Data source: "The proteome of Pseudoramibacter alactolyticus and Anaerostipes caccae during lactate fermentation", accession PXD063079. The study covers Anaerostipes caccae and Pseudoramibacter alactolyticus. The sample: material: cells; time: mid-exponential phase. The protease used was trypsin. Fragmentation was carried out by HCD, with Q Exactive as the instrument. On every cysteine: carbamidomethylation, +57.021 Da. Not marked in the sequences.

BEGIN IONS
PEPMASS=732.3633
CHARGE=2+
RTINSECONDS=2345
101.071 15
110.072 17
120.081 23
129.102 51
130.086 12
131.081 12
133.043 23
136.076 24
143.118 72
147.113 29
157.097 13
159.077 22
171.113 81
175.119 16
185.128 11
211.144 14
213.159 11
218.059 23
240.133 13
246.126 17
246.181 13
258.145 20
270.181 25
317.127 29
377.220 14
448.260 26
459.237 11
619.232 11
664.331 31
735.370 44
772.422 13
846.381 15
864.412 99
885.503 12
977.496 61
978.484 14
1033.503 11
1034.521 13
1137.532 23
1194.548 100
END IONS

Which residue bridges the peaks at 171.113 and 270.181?
Spacing 99.068 -> valine (V), residue mass 99.068.

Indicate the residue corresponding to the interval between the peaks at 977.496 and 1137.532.
It works out to 160.036, which fits cysteine (C) with carbamidomethylation (residue mass 160.031).

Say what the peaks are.
147.11 y1 +K | 246.18 y2 +V | 377.22 y3 +M | 448.26 y4 +A | 664.33 y6 +TD | 735.37 y7 +A | 864.41 y8 +E | 977.50 y9 +I | 1137.53 y10 +C | 1194.55 y11 +G | 171.11 b2 +GL | 270.18 b3 +V | 129.10 y1-H2O | 130.09 y1-NH3 | 143.12 a2 | 157.10 int(VG) | 213.16 int(LV) | 218.06 int(GC) | 317.13 int(VGC) | 133.04 immonium C(cam)

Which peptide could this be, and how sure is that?
GLVGCIEATDAMVK [99%]

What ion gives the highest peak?
The ion y11 gives the peak at m/z 1194.548; it corresponds to the last 11 residues (GCIEATDAMVK), charge 1+.

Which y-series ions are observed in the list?
y1, y2, y3, y4, y6, y7, y8, y9, y10 and y11.

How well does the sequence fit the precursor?
Calculated m/z 732.3653 implies an error of -2.7 ppm.

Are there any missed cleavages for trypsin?
It has none.